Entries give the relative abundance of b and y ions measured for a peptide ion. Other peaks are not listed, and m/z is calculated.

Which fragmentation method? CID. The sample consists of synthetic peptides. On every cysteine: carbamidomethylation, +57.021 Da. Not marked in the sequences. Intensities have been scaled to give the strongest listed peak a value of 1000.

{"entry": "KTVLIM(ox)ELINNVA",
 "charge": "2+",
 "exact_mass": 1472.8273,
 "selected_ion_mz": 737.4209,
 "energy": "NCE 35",
 "mz_values": [692.897, 643.377, 1057.633, 555.386, 944.549, 702.422, 919.455, 417.209, 442.302, 831.464, 1171.676, 1285.718],
 "intensity_values": [1000, 250, 100, 70, 50, 30, 30, 20, 20, 20, 20, 10],
 "annotation": ["b12++", "y6", "b9", "b5", "b8", "b6", "y8", "y4", "b4", "b7", "b10", "b11"]}

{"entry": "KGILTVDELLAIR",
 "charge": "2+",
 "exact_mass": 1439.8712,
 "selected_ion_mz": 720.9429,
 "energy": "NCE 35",
 "mz_values": [585.408, 1029.594, 829.478, 928.546, 1142.678, 1312.783, 714.451, 412.292, 612.408, 472.324, 299.208, 359.240, 577.345, 1266.767, 485.284, 513.340, 856.477, 969.562, 1082.646, 1255.762, 656.895, 1153.683, 571.843, 633.887, 727.435, 628.385, 288.203, 428.742],
 "intensity_values": [1000, 820, 490, 420, 360, 290, 180, 170, 130, 100, 90, 80, 80, 80, 70, 70, 70, 70, 70, 70, 60, 60, 40, 40, 40, 30, 20, 10],
 "annotation": ["y5", "y9", "y7", "y8", "y10", "y12", "y6", "b4", "b6", "y4", "b3", "y3", "b11++", "b12", "b9++", "b5", "b8", "b9", "b10", "y11", "y12++", "b11", "y10++", "b12++", "b7", "y11++", "y2", "b8++"]}

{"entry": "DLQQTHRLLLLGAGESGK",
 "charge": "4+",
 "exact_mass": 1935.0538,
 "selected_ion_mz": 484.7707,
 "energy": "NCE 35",
 "mz_values": [694.904, 609.851, 666.393, 477.230, 605.289, 463.605, 730.423, 303.148, 274.637, 444.598, 359.690, 291.166, 597.323, 548.267, 420.209, 553.309, 239.119, 506.291, 549.306, 569.988, 758.933, 406.903, 607.367, 293.819, 450.933, 357.177, 369.209, 440.225, 578.316, 147.113, 204.134, 229.118, 416.232, 527.302, 718.373],
 "intensity_values": [1000, 970, 610, 510, 360, 290, 240, 200, 120, 120, 110, 100, 100, 90, 80, 80, 60, 60, 60, 50, 50, 40, 40, 30, 30, 20, 20, 20, 20, 10, 10, 10, 10, 10, 10],
 "annotation": ["b12++", "b10++", "b11++", "y5", "y7", "b12+++", "b13++", "y7++", "y6++", "b11+++", "y8++", "y3", "b17+++", "y6", "y4", "b9++", "y5++", "b14+++", "b15+++", "y16+++", "b14++", "b10+++", "y12++", "b7+++", "y13+++", "b3", "b9+++", "b7++", "b16+++", "y1", "y2", "b2", "y9++", "y15+++", "y8"]}

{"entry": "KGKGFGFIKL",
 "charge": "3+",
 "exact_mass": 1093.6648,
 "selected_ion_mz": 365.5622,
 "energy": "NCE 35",
 "mz_values": [483.792, 132.102, 260.197, 373.281, 418.245, 482.292, 577.371, 835.482, 520.349],
 "intensity_values": [1000, 235, 118, 118, 118, 118, 118, 118, 59],
 "annotation": ["y9++", "y1", "y2", "y3", "b8++", "b9++", "y5", "b8", "y4"]}

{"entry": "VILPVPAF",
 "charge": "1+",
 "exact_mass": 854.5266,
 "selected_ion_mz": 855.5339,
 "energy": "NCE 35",
 "mz_values": [530.297, 334.176, 522.365, 643.381, 690.455, 423.297, 326.244, 433.245, 619.418],
 "intensity_values": [1000, 570, 450, 180, 180, 60, 30, 10, 10],
 "annotation": ["y5", "y3", "b5", "y6", "b7", "b4", "b3", "y4", "b6"]}

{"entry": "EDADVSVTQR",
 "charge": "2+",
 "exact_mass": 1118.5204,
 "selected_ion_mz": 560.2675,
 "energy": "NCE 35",
 "mz_values": [590.326, 404.225, 503.294, 530.209, 689.394, 804.421, 716.310, 303.178, 875.458, 431.141, 617.241, 175.119, 245.077, 402.714, 438.233, 316.114, 495.746, 945.416, 345.201, 817.357],
 "intensity_values": [1000, 430, 300, 240, 180, 90, 70, 60, 60, 50, 50, 40, 40, 40, 40, 30, 30, 30, 10, 10],
 "annotation": ["y5", "y3", "y4", "b5", "y6", "y7", "b7", "y2", "y8", "b4", "b6", "y1", "b2", "y7++", "y8++", "b3", "y9++", "b9", "y6++", "b8"]}

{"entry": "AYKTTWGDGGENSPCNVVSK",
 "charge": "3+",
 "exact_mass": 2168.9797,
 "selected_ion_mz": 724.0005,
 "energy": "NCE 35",
 "mz_values": [803.408, 684.297, 402.208, 968.928, 706.355, 890.440, 710.312, 919.394, 1004.483, 751.377, 333.213, 640.781, 923.426, 904.399, 1166.511, 445.724, 565.298, 1012.444, 583.759, 1367.586, 234.145, 502.745, 1280.554, 546.325, 624.288, 853.876, 968.447, 567.266, 681.801, 808.399, 1037.469, 363.203, 464.250, 980.447, 235.108, 432.282, 812.838, 869.860, 462.217, 519.238],
 "intensity_values": [1000, 330, 320, 280, 230, 210, 190, 170, 160, 120, 100, 100, 100, 90, 90, 80, 80, 80, 70, 70, 60, 60, 60, 50, 50, 50, 50, 40, 40, 40, 40, 30, 30, 30, 20, 20, 20, 20, 10, 10],
 "annotation": ["y7", "b13++", "y7++", "b18++", "y6", "y8", "y14++", "b17++", "y9", "b6", "y3", "b12++", "b8", "y17++", "b11", "y8++", "b5", "b19++", "b11++", "b13", "y2", "y9++", "b12", "y5", "y12++", "y16++", "y18++", "y10++", "y13++", "b7", "b10", "b3", "b4", "b9", "b2", "y4", "b15++", "b16++", "b8++", "b10++"]}

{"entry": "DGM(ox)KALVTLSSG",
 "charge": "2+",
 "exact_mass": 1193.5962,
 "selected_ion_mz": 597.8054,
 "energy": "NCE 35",
 "mz_values": [731.376, 464.235, 945.507, 516.773, 632.307, 563.304, 832.423, 473.257, 250.103, 1032.539, 560.289, 363.187, 519.223, 540.292, 676.388, 747.425, 416.715, 511.781, 875.520, 320.091, 448.186],
 "intensity_values": [1000, 800, 450, 320, 280, 240, 230, 180, 150, 150, 110, 70, 60, 50, 50, 40, 30, 30, 30, 20, 20],
 "annotation": ["b7", "y5", "b9", "b10++", "b6", "y6", "b8", "b9++", "y3", "b10", "b11++", "y4", "b5", "y11++", "y7", "y8", "b8++", "y10++", "y9", "b3", "b4"]}

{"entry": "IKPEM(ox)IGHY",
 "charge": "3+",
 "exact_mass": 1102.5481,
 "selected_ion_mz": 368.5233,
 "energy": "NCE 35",
 "mz_values": [495.739, 431.692, 182.081, 376.162, 461.744, 489.246, 308.162, 242.186, 319.140, 245.126, 339.239, 383.165, 615.317, 636.281],
 "intensity_values": [1000, 650, 170, 130, 130, 100, 90, 70, 50, 20, 20, 20, 20, 10],
 "annotation": ["y8++", "y7++", "y1", "y3", "b8++", "y4", "b5++", "b2", "y2", "y4++", "b3", "y6++", "b5", "y5"]}

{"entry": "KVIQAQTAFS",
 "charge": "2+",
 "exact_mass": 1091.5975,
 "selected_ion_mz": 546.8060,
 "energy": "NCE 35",
 "mz_values": [494.285, 840.494, 253.118, 668.409, 341.255, 425.203, 469.313, 420.751, 624.299, 752.357, 540.350, 769.457, 987.562, 324.155, 865.441, 385.232, 553.262],
 "intensity_values": [1000, 470, 230, 170, 130, 110, 100, 90, 90, 90, 60, 60, 50, 20, 20, 10, 10],
 "annotation": ["b9++", "b8", "y2", "b6", "b3", "y4", "b4", "b8++", "y6", "y7", "b5", "b7", "b9", "y3", "y8", "b7++", "y5"]}

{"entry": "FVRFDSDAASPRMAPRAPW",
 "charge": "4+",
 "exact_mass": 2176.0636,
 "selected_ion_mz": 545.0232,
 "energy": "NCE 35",
 "mz_values": [620.324, 655.843, 584.806, 434.203, 713.356, 469.722, 505.241, 658.332, 644.316, 665.341, 677.339, 626.341, 867.400, 517.917, 752.373, 756.872, 376.690, 437.564, 333.174, 475.907, 494.238, 529.288, 247.144, 938.437, 205.097, 302.150, 313.674, 390.206, 403.245, 492.763, 602.302, 697.378, 776.372, 828.419, 361.196, 413.885, 675.333],
 "intensity_values": [1000, 510, 430, 230, 230, 210, 160, 160, 150, 120, 110, 100, 100, 80, 70, 70, 60, 60, 40, 40, 40, 40, 30, 30, 20, 20, 20, 20, 20, 20, 20, 20, 20, 20, 10, 10, 10],
 "annotation": ["y11++", "y12++", "y10++", "b7++", "y13++", "b8++", "b9++", "b18+++", "y17+++", "b5", "y18+++", "y5", "b7", "b14+++", "b6", "y14++", "b6++", "y12+++", "b5++", "y13+++", "b13+++", "y4", "b2", "b8", "y1", "y2", "y5++", "y10+++", "b3", "y8++", "b16+++", "y6", "b14++", "y7", "y9+++", "y11+++", "b12++"]}